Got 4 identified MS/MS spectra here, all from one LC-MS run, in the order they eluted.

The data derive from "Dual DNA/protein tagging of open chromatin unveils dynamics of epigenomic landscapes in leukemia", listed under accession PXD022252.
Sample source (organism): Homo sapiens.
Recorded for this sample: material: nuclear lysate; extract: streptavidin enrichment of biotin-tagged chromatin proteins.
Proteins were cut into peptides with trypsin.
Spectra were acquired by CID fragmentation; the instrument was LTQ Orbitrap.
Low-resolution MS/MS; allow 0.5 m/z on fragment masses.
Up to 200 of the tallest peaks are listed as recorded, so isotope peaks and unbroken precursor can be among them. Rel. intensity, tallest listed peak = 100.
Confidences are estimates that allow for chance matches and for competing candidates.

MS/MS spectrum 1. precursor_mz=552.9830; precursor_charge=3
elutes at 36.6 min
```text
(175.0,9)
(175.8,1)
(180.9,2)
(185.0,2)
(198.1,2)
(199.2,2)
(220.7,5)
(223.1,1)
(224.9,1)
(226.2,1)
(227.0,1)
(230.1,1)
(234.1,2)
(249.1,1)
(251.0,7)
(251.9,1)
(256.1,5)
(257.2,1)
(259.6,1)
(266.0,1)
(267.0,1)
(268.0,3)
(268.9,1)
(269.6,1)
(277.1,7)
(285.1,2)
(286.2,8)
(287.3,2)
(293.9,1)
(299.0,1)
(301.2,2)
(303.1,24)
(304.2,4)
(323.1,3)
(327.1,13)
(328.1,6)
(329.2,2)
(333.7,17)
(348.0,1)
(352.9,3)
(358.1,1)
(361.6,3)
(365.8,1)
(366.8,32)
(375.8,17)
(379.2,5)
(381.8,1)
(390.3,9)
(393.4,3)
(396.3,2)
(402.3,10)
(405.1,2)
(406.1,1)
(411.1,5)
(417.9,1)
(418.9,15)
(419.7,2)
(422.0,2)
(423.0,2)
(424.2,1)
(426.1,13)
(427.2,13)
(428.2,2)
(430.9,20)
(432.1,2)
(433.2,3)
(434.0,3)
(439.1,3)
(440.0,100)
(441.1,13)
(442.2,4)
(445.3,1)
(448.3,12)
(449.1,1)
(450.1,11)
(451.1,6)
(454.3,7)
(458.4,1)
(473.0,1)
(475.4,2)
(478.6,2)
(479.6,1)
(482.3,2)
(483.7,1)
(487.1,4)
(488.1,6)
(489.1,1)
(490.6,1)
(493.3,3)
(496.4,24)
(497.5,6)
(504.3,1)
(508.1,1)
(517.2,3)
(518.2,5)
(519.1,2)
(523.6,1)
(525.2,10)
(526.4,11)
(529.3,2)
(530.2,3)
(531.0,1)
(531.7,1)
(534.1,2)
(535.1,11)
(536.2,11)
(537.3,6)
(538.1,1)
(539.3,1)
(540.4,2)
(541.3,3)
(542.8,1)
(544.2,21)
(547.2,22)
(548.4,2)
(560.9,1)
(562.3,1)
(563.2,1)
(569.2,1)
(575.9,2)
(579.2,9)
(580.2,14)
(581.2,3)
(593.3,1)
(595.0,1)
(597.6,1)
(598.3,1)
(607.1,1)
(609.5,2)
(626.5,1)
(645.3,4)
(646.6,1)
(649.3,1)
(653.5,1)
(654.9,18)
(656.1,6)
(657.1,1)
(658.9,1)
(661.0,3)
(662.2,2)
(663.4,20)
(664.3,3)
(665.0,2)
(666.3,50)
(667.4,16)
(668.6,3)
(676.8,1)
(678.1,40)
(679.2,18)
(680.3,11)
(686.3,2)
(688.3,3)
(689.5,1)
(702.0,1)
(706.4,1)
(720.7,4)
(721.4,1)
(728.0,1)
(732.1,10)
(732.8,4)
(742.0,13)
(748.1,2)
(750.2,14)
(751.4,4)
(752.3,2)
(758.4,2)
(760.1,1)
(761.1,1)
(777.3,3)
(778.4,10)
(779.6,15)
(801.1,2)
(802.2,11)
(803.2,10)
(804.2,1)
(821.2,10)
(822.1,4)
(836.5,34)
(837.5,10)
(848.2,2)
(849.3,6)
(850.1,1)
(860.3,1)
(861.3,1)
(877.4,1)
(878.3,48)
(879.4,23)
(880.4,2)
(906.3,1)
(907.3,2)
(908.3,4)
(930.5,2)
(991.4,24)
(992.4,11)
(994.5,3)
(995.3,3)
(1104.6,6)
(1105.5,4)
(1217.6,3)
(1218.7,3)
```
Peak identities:
175.0,y1+
303.1,y2+
440.0,y3+
666.3,y5+
333.7,y5++
779.6,y6+
390.3,y6++
836.5,y7+
418.9,y7++
454.3,y8++
994.5,y9+
301.2,b1+
448.3,b2+
535.1,b3+
663.4,b4+
750.2,b5+
375.8,b5++
821.2,b6+
878.3,b7+
991.4,b8+
496.4,b8++
1104.6,b9+
1217.6,b10+
678.1,b11++
742.0,b12++
517.2,b3-H2O+
402.3,b6-H2O++
547.2,prec-H2O+++
441.1,y3+ isotope
449.1,b2+ isotope
664.3,b4+ isotope
667.4,y5+ isotope
751.4,b5+ isotope
822.1,b6+ isotope
837.5,y7+ isotope
879.4,b7+ isotope
992.4,b8+ isotope
1105.5,b9+ isotope
1218.7,b10+ isotope
Best match: [+229.1629]-AFSQSAGLILHQR (confidence 99%)
Monoisotopic mass: 1655.9310 Da; Explained intensity: 53%; Measured neutral mass: 1655.927 Da

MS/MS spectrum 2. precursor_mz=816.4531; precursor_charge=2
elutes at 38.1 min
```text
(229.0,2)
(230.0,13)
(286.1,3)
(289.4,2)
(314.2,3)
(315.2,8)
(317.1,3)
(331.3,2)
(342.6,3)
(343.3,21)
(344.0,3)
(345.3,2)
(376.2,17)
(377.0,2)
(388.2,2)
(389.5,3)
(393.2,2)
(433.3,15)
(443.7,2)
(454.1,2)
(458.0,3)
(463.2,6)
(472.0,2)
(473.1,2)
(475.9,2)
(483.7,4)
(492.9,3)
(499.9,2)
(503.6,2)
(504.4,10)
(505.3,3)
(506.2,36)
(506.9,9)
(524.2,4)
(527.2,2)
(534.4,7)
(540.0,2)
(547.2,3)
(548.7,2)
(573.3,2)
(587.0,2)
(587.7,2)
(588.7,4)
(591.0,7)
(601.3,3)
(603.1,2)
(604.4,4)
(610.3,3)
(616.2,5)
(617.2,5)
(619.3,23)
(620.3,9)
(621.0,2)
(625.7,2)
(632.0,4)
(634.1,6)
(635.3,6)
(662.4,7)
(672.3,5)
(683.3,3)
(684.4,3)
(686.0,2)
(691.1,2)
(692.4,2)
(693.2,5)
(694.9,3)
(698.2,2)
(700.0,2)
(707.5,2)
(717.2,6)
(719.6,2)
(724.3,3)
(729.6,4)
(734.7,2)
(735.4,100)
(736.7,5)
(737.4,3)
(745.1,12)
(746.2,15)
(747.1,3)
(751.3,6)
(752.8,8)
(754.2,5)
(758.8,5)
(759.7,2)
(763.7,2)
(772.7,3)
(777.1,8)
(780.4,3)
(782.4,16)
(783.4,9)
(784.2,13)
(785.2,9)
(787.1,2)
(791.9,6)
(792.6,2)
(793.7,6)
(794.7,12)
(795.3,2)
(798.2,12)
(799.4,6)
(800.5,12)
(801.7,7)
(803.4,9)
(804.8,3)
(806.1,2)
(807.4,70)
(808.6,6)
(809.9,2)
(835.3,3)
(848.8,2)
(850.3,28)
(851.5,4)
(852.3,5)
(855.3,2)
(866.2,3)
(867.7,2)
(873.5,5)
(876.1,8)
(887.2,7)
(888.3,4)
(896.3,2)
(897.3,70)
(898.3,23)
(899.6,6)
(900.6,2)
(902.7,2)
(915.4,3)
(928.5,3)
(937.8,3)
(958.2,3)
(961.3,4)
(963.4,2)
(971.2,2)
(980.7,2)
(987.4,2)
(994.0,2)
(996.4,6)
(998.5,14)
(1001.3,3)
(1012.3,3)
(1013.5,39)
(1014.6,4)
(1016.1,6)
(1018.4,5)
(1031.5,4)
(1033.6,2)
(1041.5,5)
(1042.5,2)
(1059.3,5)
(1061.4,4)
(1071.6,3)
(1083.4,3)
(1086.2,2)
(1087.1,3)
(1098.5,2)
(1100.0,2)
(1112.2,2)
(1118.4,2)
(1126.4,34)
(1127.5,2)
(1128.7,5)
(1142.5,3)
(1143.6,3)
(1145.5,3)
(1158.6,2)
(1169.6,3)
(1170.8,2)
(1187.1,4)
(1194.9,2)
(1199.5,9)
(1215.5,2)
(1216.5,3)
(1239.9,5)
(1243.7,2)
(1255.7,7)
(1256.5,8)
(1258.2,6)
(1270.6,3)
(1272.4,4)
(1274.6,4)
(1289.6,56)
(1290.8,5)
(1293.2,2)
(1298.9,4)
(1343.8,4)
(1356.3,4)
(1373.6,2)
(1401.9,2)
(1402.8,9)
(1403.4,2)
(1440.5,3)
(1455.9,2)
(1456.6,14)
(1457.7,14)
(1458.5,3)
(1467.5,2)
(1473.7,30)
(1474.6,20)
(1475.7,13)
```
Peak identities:
376.2,y1+
433.3,y2+
547.2,y3+
735.4,y5+
850.3,y6+
1013.5,y7+
1126.4,y8+
1289.6,y9+
343.3,b1+
506.2,b2+
619.3,b3+
782.4,b4+
897.3,b5+
998.5,b6+
1199.5,b8+
1256.5,b9+
601.3,b3-H2O+
315.2,a1+
807.4,prec-H2O++
377.0,y1+ isotope
620.3,b3+ isotope
783.4,b4+ isotope
851.5,y6+ isotope
898.3,b5+ isotope
1014.6,y7+ isotope
1127.5,y8+ isotope
1290.8,y9+ isotope
Best match: [+229.1629]-IYLYDTSNGK[+229.1629] (confidence 99%)
Monoisotopic mass: 1630.8972 Da; Explained intensity: 45%; Measured neutral mass: 1630.892 Da

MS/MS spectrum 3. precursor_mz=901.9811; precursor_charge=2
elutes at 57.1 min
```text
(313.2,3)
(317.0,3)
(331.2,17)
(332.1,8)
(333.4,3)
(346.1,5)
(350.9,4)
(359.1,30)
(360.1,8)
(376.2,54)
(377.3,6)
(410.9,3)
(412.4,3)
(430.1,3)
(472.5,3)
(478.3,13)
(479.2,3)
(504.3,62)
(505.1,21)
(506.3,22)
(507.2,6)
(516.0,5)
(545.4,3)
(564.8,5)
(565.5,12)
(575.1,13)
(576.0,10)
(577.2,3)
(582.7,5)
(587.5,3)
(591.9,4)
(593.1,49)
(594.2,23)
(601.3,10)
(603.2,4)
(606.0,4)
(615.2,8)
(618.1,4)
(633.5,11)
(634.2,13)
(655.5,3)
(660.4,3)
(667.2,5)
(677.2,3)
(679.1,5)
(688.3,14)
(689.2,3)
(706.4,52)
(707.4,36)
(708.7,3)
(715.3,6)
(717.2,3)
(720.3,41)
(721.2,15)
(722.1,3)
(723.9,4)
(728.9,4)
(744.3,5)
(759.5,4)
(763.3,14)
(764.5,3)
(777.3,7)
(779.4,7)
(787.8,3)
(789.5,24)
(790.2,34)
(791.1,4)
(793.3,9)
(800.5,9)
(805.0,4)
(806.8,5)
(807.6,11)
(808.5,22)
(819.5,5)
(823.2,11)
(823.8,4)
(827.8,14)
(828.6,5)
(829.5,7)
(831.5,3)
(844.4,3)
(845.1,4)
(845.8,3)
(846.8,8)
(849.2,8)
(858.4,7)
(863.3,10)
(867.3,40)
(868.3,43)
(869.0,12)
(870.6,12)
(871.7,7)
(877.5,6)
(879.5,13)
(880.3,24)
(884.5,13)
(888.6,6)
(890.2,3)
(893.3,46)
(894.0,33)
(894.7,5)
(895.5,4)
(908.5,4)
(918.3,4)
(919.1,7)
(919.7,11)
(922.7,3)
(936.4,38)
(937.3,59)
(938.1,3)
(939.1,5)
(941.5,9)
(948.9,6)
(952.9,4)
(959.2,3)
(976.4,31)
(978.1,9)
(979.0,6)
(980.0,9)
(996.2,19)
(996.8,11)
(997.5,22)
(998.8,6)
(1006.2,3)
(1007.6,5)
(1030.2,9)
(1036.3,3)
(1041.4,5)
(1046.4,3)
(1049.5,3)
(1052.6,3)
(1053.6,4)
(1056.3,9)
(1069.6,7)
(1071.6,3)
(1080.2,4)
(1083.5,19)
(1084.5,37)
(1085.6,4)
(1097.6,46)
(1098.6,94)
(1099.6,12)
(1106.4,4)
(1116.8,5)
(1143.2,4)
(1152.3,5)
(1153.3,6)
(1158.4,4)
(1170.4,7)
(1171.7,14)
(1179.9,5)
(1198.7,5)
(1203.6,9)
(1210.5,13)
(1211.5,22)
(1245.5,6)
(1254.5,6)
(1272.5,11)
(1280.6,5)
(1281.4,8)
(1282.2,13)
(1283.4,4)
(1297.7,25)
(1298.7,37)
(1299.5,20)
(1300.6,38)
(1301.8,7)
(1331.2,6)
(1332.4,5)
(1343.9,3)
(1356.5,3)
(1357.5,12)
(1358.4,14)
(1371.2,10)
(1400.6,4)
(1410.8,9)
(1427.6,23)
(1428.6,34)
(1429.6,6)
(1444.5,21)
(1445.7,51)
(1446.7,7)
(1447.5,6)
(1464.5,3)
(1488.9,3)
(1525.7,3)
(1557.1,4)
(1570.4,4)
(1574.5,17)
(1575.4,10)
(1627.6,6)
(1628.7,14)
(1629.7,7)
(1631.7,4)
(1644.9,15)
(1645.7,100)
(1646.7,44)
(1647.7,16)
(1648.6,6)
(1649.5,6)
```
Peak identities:
376.2,y1+
504.3,y3+
633.5,y4+
720.3,y5+
867.3,y6+
1097.6,y8+
1210.5,y9+
1297.7,y10+
1444.5,y11+
359.1,b1+
506.3,b2+
593.1,b3+
706.4,b4+
807.6,b5+
936.4,b6+
1083.5,b7+
1170.4,b8+
1356.5,b10+
1427.6,b11+
575.1,b3-H2O+
688.3,b4-H2O+
789.5,b5-H2O+
331.2,a1+
478.3,a2+
779.4,a5+
893.3,prec-H2O++
360.1,b1+ isotope
377.3,y1+ isotope
507.2,b2+ isotope
594.2,b3+ isotope
689.2,b4-H2O+ isotope
721.2,y5+ isotope
Best match: [+229.1629]-EFSITEFSEGAK[+229.1629] (confidence 99%)
Monoisotopic mass: 1801.9504 Da; Explained intensity: 30%; Measured neutral mass: 1801.948 Da

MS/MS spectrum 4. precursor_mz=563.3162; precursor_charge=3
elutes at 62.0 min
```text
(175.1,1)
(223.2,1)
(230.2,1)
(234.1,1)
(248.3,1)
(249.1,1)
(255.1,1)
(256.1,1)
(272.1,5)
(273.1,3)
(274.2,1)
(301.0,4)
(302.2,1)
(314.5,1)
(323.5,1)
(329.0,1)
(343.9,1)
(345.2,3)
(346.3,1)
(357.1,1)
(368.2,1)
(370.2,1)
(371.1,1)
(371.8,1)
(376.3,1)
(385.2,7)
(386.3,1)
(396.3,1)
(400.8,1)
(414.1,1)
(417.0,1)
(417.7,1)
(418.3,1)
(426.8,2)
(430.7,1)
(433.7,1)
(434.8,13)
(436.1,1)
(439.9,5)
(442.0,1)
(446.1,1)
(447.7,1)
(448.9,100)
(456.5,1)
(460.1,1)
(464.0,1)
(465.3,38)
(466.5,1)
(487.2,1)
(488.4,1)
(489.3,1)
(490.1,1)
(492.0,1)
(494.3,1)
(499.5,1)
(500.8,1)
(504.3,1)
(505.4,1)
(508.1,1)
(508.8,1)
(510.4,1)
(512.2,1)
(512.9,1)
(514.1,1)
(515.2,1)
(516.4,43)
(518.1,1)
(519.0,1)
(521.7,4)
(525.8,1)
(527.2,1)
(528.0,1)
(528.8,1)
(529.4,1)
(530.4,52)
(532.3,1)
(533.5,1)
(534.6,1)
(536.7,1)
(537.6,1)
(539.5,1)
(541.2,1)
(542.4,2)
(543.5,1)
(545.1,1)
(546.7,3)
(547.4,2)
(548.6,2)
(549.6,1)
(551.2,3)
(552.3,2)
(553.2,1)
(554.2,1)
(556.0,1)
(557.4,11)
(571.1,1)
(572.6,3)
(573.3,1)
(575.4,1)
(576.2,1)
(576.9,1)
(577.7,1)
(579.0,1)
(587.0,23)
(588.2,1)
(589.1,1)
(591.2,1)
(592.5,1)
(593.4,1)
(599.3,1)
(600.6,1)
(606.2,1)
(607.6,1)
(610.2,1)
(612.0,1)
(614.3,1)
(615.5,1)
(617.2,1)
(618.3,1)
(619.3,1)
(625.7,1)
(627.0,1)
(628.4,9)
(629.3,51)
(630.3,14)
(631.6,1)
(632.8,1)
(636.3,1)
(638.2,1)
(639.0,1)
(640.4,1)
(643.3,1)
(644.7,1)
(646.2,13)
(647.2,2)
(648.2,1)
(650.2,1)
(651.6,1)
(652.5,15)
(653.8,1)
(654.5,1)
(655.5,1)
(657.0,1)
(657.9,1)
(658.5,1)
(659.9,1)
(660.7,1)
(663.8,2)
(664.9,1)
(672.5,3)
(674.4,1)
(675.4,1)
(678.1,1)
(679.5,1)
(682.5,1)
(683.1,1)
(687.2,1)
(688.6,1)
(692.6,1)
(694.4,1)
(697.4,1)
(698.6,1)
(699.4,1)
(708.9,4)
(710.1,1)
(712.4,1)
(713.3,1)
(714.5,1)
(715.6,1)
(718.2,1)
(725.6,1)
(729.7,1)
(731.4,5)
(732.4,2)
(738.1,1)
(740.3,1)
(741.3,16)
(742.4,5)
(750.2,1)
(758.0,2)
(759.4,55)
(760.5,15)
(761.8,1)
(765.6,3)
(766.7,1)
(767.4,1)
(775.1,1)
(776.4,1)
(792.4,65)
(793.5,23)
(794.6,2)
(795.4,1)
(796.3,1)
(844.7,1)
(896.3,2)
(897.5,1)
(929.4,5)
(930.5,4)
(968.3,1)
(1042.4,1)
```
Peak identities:
272.1,y2+
385.2,y3+
516.4,y4+
629.3,y5+
792.4,y6+
929.4,y7+
465.3,y7++
672.5,y11++
345.2,b1+
646.2,b4+
759.4,b5+
448.9,b6++
530.4,b7++
587.0,b8++
652.5,b9++
708.9,b10++
628.4,b4-H2O+
741.3,b5-H2O+
731.4,a5+
557.4,prec-H2O+++
386.3,y3+ isotope
630.3,y5+ isotope
647.2,b4+ isotope
742.4,b5-H2O+ isotope
760.5,b5+ isotope
793.5,y6+ isotope
Best match: [+229.1629]-DTLSIHYLMLPR (confidence 99%)
Monoisotopic mass: 1686.9330 Da; Explained intensity: 79%; Measured neutral mass: 1686.927 Da